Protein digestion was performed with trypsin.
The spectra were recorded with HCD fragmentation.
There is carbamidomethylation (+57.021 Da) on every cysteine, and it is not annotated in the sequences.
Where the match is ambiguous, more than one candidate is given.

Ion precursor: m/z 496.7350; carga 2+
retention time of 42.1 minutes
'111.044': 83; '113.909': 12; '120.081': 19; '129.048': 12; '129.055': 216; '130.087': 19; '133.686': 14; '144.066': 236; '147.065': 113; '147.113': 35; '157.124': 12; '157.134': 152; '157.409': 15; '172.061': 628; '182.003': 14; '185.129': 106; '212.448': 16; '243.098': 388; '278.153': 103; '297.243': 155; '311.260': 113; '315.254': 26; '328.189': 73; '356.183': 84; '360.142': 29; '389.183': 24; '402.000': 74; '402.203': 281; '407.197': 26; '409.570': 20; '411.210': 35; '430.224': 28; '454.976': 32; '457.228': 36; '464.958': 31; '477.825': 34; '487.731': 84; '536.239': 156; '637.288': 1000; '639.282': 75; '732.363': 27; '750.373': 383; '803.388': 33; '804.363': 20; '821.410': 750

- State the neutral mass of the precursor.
  991.455 Da, found by subtracting 1.00728 from the m/z and multiplying the difference by 2.

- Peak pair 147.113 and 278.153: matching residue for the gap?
  Gap: 131.040 | Match: methionine (M) | Residue mass: 131.040

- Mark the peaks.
  y1 +K: 147.11
y2 +M: 278.15
y3 +E: 407.20
y4 +E: 536.24
y5 +T: 637.29
y6 +L: 750.37
y7 +A: 821.41
y7(2+): 411.21
b1 +(+42.01)-E: 172.06
b2 +A: 243.10
b3 +L: 356.18
b4 +T: 457.23
y1-NH3: 130.09
y3-H2O: 389.18
y6-H2O: 732.36
y7-H2O(2+): 402.20
a1: 144.07
a3: 328.19
parent-H2O(2+): 487.73
internal-AL-CO: 157.13
internal-AL: 185.13
internal-TEE: 360.14

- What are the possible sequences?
  (+42.01)-EALTEEMK
Match confidence: 99%
Alternative assignments: none in contention

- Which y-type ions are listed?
  y1, y2, y3, y4, y5, y6 and y7.